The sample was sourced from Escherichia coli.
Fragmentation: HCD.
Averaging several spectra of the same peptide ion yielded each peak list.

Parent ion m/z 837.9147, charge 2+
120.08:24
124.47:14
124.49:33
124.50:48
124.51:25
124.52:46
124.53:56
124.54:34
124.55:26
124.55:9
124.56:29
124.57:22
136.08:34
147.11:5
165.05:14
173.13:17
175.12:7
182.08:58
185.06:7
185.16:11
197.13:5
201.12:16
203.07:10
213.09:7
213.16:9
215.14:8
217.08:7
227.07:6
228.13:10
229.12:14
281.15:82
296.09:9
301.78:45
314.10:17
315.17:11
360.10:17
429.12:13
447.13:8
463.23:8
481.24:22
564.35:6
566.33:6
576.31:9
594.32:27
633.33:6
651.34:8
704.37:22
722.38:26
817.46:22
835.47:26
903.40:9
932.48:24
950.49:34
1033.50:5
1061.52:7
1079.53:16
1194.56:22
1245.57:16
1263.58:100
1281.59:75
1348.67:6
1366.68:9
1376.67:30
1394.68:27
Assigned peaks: 182.08 is y1 +Y, 281.15 is y2 +V, 481.24 is b4, 594.32 is b5 +L, 651.34 is b6 +G, 722.38 is b7 +A, 835.47 is b8 +L, 950.49 is b9 +D, 1079.53 is b10 +E, 1194.56 is b11 +D, 1281.59 is b12 +S, 1394.68 is b13 +I, 213.09 is b2-H2O, 463.23 is b4-H2O, 576.31 is b5-H2O, 633.33 is b6-H2O, 704.37 is b7-H2O, 817.46 is b8-H2O, 932.48 is b9-H2O, 1061.52 is b10-H2O, 1263.58 is b12-H2O, 1376.67 is b13-H2O, 566.33 is a5, 1366.68 is a13, 173.13 is int SI-CO, 185.06 is int DS-H2O, 185.16 is int IV-CO, 197.13 is int TI-H2O, 201.12 is int SI, 203.07 is int DS, 213.16 is int IV, 215.14 is int TI, 229.12 is int LD, 360.10 is int DED, 447.13 is int DEDS, 136.08 is Imm-Y
Sequences that fit:
#1 ETIHLGALDEDSIVY (prob. 0.99)
Formula: C74H115N17O27
Theoretical neutral mass: 1673.8148 Da
Intensity explained: 60%
Protein match: HTH-type transcriptional regulator KdgR (kdgR, P76268)
Residues: 106-120
Organism: Escherichia coli